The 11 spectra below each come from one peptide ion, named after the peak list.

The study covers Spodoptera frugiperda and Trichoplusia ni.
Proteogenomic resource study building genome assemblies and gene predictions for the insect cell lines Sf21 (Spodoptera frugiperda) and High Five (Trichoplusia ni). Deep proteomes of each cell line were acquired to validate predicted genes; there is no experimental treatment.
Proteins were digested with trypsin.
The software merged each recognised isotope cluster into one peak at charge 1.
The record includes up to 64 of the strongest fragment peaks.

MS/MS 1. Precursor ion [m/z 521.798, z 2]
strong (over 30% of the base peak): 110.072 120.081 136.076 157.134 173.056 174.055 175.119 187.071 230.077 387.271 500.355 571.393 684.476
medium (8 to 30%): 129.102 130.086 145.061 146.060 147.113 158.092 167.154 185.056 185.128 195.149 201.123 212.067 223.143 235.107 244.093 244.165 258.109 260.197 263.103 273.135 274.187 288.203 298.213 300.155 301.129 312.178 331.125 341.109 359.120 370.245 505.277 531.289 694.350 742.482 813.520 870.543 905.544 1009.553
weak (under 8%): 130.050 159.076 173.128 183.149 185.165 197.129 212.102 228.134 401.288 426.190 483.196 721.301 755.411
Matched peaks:
a2: 145.061
int(LA-CO): 157.134
y1-NH3: 158.092
int(GE-CO): 159.076
b2: 173.056
y1: 175.119
int(LA): 185.128
int(GE): 187.071
b3-H2O: 212.067
b3: 230.077
int(GGE): 244.093
y2: 274.187
int(LAI): 298.213
int(GEL): 300.155
a4: 331.125
b4-H2O: 341.109
b4: 359.120
y3-NH3: 370.245
y3: 387.271
y4: 500.355
y5: 571.393
y6: 684.476
y7: 813.520
y8: 870.543
Peptide: DGGELAILVR (very high)
Theoretical neutral mass: 1041.5819 Da; Intensity explained: 52%; Bonds covered: 8 of 9; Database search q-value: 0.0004; Measured neutral mass: 1041.581 Da

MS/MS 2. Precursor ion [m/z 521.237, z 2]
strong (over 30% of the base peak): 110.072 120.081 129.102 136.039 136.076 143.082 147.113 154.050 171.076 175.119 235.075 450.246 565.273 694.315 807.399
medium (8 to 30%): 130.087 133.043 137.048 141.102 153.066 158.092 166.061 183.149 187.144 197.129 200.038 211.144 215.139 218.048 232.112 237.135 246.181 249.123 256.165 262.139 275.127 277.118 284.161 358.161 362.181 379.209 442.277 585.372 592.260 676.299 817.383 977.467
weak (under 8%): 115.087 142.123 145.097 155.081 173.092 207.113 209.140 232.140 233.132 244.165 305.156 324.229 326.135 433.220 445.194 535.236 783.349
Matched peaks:
imm(F): 120.081
y1-NH3: 158.092
b2-CH4SO: 171.076
y1: 175.119
b2: 235.075
b3-CH4SO: 284.161
int(IED): 358.161
y3-NH3: 362.181
y3: 379.209
y4-NH3: 433.220
y4: 450.246
y5: 565.273
y6-H2O: 676.299
y6: 694.315
y7: 807.399
Peptide: SM(ox)IEDAGFR (very high)
Theoretical neutral mass: 1040.4597 Da; Intensity explained: 42%; Bonds covered: 6 of 8; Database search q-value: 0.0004; Measured neutral mass: 1040.459 Da

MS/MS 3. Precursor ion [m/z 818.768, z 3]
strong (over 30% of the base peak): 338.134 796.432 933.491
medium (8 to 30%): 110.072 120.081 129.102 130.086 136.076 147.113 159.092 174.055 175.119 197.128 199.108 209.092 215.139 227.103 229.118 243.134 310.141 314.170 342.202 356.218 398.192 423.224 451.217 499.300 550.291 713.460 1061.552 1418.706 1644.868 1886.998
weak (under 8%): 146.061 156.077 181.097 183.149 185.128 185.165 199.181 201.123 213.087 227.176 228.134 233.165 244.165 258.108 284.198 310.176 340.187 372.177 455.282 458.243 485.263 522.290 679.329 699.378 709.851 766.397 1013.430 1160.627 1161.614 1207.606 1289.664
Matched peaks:
imm(H): 110.072
y1: 175.119
int(PV): 197.128
a2: 199.108
int(LL-CO): 199.181
int(VE-CO): 201.123
b2-H2O: 209.092
int(EL-CO): 215.139
b2: 227.103
int(LL): 227.176
int(VQ): 228.134
int(VE): 229.118
int(EL): 243.134
b3-H2O: 338.134
int(PEL): 340.187
int(ELV): 342.202
int(ELL): 356.218
int(LEE): 372.177
b4-H2O: 451.217
y8-H2O 2+: 458.243
int(LLEE): 485.263
y4: 499.300
b5-H2O: 550.291
b6-H2O: 679.329
y6: 699.378
y12 2+: 709.851
y13 2+: 766.397
y7: 796.432
y8: 933.491
y9: 1061.552
y10: 1160.627
y11: 1289.664
y12: 1418.706
y14: 1644.868
y16: 1886.998
Peptide: EPELVELLLEEVQHPAEPVQR (very high)
Theoretical neutral mass: 2453.2802 Da; Intensity explained: 71%; Bonds covered: 13 of 20; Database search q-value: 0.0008; Measured neutral mass: 2453.282 Da

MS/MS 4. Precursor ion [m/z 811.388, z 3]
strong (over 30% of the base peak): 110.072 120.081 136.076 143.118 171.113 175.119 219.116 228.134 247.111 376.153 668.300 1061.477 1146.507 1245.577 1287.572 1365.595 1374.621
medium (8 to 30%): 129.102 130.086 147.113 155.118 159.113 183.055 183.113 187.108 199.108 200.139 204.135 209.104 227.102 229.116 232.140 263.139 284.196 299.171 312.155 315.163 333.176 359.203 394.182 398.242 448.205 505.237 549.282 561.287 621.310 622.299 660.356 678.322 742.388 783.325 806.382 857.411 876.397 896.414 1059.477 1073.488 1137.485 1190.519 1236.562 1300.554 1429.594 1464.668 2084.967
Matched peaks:
imm(H): 110.072
imm(Y): 136.076
a2: 143.118
b2: 171.113
y1: 175.119
b3: 284.196
int(NLA): 299.171
int(ANAH): 394.182
b4: 398.242
y4: 549.282
y5: 678.322
y6-CH4SO: 742.388
y6: 806.382
y7-CH4SO: 857.411
y9-CH4SO: 1073.488
y9: 1137.485
y10: 1300.554
y11-CH4SO: 1365.595
y11: 1429.594
y12-CH4SO: 1464.668
y18-CH4SO: 2084.967
Peptide: AVINLANAHVEYSEDQEQM(ox)VR (very high)
Theoretical neutral mass: 2431.1438 Da; Intensity explained: 32%; Bonds covered: 10 of 20; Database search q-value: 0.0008; Measured neutral mass: 2431.142 Da

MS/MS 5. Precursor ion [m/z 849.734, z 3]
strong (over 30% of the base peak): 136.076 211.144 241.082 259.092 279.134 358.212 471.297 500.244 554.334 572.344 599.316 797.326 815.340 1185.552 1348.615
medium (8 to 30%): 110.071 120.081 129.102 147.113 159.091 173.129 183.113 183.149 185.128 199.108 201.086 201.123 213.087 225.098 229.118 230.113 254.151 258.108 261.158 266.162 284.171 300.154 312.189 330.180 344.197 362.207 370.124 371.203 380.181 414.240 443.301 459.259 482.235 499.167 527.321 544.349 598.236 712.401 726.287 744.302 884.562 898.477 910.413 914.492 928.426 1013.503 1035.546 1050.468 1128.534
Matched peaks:
imm(H): 110.071
y1-H2O: 129.102
imm(Y): 136.076
y1: 147.113
imm(W): 159.091
int(SI-CO): 173.129
int(SI-H2O): 183.113
int(AL): 185.128
int(EA): 201.086
int(SI): 201.123
int(SH): 225.098
int(EV): 229.118
a2: 230.113
b2-NH3: 241.082
b2: 258.108
int(EE): 259.092
y2-H2O: 266.162
y2: 284.171
int(VEA): 300.154
b3-NH3: 370.124
y3: 371.203
y4-H2O: 482.235
b4-NH3: 499.167
y4: 500.244
b5-NH3: 598.236
y5: 599.316
y6: 712.401
b6-H2O: 726.287
b6: 744.302
b7-H2O: 797.326
b7: 815.340
y7: 898.477
b8-H2O: 910.413
b8: 928.426
y8: 1013.503
y9: 1128.534
y10: 1185.552
y11: 1348.615
Peptide: QEEEVEALASIYGDDWLVESHK (very high)
Theoretical neutral mass: 2546.1813 Da; Intensity explained: 55%; Bonds covered: 15 of 21; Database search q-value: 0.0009; Source protein: Protein IMPACT-A (LOC118279170, A0A9R0DID3); Measured neutral mass: 2546.180 Da

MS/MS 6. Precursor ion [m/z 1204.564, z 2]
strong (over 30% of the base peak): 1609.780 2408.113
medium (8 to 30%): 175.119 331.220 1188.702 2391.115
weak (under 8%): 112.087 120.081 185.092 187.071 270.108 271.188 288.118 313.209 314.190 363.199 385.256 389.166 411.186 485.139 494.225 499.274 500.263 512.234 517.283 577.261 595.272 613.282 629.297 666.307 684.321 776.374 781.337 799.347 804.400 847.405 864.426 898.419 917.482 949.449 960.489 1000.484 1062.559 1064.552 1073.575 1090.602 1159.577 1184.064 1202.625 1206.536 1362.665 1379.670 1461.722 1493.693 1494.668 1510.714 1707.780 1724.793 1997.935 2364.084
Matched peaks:
imm(R-NH3): 112.087
imm(F): 120.081
y1: 175.119
int(GE): 187.071
int(GET-H2O): 270.108
int(GET): 288.118
y2-H2O: 313.209
y2-NH3: 314.190
y2: 331.220
int(GETT): 389.166
b4: 411.186
b5-H2O: 494.225
y4-H2O: 499.274
b5: 512.234
y4: 517.283
b6-H2O: 595.272
b6: 613.282
y5-NH3: 629.297
b7-H2O: 666.307
b7: 684.321
y6-NH3: 776.374
b8-H2O: 781.337
b8: 799.347
y7-NH3: 847.405
y7: 864.426
b9: 898.419
y8-NH3: 960.489
y9-NH3: 1073.575
y9: 1090.602
y10-NH3: 1202.625
y11: 1379.670
y12-NH3: 1493.693
y12: 1510.714
y13: 1609.780
y14-NH3: 1707.780
y14: 1724.793
y17: 1997.935
precursor: 2408.113
Peptide: (pyro)-QIGETTADVMC(cam)EILAFEADRR (very high)
Theoretical neutral mass: 2407.1148 Da; Intensity explained: 79%; Bonds covered: 12 of 20; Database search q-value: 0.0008; Source protein: V-type proton ATPase subunit (LOC118273199, A0A2H1VEI1); Measured neutral mass: 2407.113 Da

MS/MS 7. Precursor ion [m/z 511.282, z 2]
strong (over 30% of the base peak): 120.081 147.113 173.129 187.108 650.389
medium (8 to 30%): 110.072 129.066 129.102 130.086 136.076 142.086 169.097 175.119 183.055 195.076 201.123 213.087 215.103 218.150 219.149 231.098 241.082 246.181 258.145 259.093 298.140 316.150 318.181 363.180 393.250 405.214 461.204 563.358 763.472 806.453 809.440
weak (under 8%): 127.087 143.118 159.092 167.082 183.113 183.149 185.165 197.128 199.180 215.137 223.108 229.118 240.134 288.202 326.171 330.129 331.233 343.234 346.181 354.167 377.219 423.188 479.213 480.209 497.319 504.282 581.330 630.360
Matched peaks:
imm(F): 120.081
y1-H2O: 129.102
y1-NH3: 130.086
y1: 147.113
a2: 231.098
int(LSG-H2O): 240.134
b2-H2O: 241.082
y2: 246.181
int(LSG): 258.145
b2: 259.093
int(GIF): 318.181
b3-H2O: 354.167
y3: 393.250
int(SGIF): 405.214
y5: 563.358
y6: 650.389
y7: 763.472
Peptide: EELSGIFVK (very high)
Theoretical neutral mass: 1020.5492 Da; Intensity explained: 42%; Bonds covered: 6 of 8; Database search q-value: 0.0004; Measured neutral mass: 1020.549 Da

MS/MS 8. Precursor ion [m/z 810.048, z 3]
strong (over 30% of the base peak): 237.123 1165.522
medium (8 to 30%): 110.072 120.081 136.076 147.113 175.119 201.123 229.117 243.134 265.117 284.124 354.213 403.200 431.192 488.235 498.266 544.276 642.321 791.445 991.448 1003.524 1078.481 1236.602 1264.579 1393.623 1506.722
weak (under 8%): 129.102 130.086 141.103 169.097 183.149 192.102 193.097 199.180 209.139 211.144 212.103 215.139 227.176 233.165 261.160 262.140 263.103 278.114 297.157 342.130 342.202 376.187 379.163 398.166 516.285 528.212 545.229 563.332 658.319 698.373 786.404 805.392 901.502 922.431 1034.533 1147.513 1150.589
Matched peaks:
imm(H): 110.072
imm(F): 120.081
y1-H2O: 129.102
y1-NH3: 130.086
imm(Y): 136.076
int(PA-CO): 141.103
y1: 147.113
int(PA): 169.097
int(II-CO): 199.180
int(EV-CO): 201.123
int(NP): 212.103
int(IE-CO): 215.139
int(II): 227.176
int(EV): 229.117
int(FI-CO): 233.165
a2: 237.123
int(IE): 243.134
int(FI): 261.160
y2: 262.140
int(DF): 263.103
b2: 265.117
int(YN): 278.114
int(PAD): 284.124
int(IEV): 342.202
int(DFI): 376.187
b3: 379.163
int(NPAD): 398.166
y7 2+: 403.200
int(PADF): 431.192
y4: 498.266
int(PADFI): 544.276
y6: 642.321
y7: 805.392
b8: 922.431
y9: 991.448
y10: 1078.481
y11: 1165.522
y12: 1264.579
y13: 1393.623
y14: 1506.722
Peptide: TYNPADFIIEVSSGEYGSHVDK (very high)
Theoretical neutral mass: 2427.1230 Da; Intensity explained: 75%; Bonds covered: 13 of 21; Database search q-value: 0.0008; Measured neutral mass: 2427.122 Da

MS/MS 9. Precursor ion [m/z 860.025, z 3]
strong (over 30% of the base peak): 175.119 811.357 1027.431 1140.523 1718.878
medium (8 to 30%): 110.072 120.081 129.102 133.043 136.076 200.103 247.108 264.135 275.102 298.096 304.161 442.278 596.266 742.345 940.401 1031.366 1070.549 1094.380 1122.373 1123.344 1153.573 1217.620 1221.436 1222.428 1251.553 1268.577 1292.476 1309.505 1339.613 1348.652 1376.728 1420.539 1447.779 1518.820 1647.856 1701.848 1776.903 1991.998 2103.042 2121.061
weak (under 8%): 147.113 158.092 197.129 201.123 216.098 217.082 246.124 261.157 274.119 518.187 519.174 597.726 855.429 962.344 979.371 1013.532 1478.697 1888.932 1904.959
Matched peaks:
imm(H): 110.072
imm(F): 120.081
imm(C(cam)): 133.043
imm(Y): 136.076
y1-NH3: 158.092
y1: 175.119
int(AQ): 200.103
int(IS): 201.123
int(SQ): 216.098
int(SE): 217.082
a2: 264.135
b2-H2O: 274.119
b2-NH3: 275.102
int(C(cam)H): 298.096
y2: 304.161
b4-H2O: 518.187
b4-NH3: 519.174
y4: 596.266
y6: 811.357
y7: 940.401
b7-H2O: 962.344
y8: 1027.431
b8-H2O: 1122.373
y9: 1140.523
b9-H2O: 1221.436
b9-NH3: 1222.428
y10-NH3: 1251.553
y10: 1268.577
b10-H2O: 1292.476
y11: 1339.613
b11-H2O: 1420.539
Peptide: QYEDFC(cam)HC(cam)VAQISESQYEER (high)
Theoretical neutral mass: 2577.0537 Da; Intensity explained: 52%; Bonds covered: 9 of 19; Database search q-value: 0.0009; Measured neutral mass: 2577.053 Da

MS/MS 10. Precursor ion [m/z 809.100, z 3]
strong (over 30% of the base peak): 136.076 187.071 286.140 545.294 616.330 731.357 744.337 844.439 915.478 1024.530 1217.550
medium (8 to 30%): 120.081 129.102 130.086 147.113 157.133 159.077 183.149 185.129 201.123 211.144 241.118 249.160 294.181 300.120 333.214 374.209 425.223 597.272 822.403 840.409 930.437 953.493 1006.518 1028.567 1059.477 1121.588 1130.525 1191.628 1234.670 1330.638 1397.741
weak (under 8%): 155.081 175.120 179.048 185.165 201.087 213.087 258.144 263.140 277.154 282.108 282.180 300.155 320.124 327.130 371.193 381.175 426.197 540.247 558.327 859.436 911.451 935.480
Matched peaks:
y1-H2O: 129.102
y1-NH3: 130.086
imm(Y): 136.076
y1: 147.113
b2: 155.081
int(AI-CO): 157.133
int(EG-CO): 159.077
int(PL-CO): 183.149
int(AI): 185.129
int(EG): 187.071
int(LS): 201.123
int(PL): 211.144
int(PD): 213.087
int(LY-CO): 249.160
int(LY): 277.154
int(PDS-H2O): 282.108
int(IAP): 282.180
int(PDS): 300.120
y6-NH3 2+: 300.155
y3: 333.214
int(EGAI): 371.193
int(PLY): 374.209
y5: 545.294
int(PLYLA): 558.327
y6: 616.330
y7: 731.357
b9-H2O: 822.403
b9: 840.409
y8: 844.439
y9: 915.478
b10-H2O: 935.480
b10: 953.493
b11-H2O: 1006.518
b11: 1024.530
y10: 1028.567
b12: 1121.588
y11: 1191.628
b13: 1234.670
b14: 1397.741
Peptide: GPLSIDEGAIAPLYLALDAPDSVK (very high)
Theoretical neutral mass: 2424.2788 Da; Intensity explained: 69%; Bonds covered: 14 of 23; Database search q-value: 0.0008; Measured neutral mass: 2424.278 Da

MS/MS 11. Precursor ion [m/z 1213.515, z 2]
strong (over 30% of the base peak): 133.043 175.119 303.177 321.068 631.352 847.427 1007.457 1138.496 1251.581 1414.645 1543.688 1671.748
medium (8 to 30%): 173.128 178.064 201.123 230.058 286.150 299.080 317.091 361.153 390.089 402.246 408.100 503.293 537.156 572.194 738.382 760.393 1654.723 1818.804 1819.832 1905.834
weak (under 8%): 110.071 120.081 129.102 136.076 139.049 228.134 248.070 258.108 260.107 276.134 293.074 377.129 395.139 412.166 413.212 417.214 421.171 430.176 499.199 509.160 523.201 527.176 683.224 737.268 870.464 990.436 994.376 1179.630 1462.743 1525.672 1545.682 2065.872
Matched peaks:
imm(F): 120.081
imm(C(cam)): 133.043
imm(Y): 136.076
a2: 173.128
y1: 175.119
b2: 201.123
int(VQ): 228.134
int(C(cam)S-H2O): 230.058
int(C(cam)S): 248.070
int(QE): 258.108
int(VC(cam)): 260.107
int(FQ): 276.134
y2-NH3: 286.150
int(C(cam)C(cam)-CO): 293.074
y2: 303.177
int(C(cam)C(cam)): 321.068
b3: 361.153
int(C(cam)SF-H2O): 377.129
int(C(cam)C(cam)S-H2O): 390.089
int(C(cam)SF): 395.139
y3: 402.246
int(C(cam)C(cam)S): 408.100
int(QEY): 421.171
y4: 503.293
int(C(cam)SFQ): 523.201
y5: 631.352
b6-H2O: 737.268
y6: 760.393
y7: 847.427
y8-NH3: 990.436
b8-H2O: 994.376
y8: 1007.457
y9: 1138.496
y10: 1251.581
y11: 1414.645
y12-H2O: 1525.672
y12: 1543.688
y13-NH3: 1654.723
y13: 1671.748
y14: 1818.804
y15: 1905.834
y16: 2065.872
Peptide: TVC(cam)C(cam)SFQEYLMC(cam)SEQTVQR (very high)
Theoretical neutral mass: 2425.0171 Da; Intensity explained: 85%; Bonds covered: 17 of 18; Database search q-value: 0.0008; Measured neutral mass: 2425.015 Da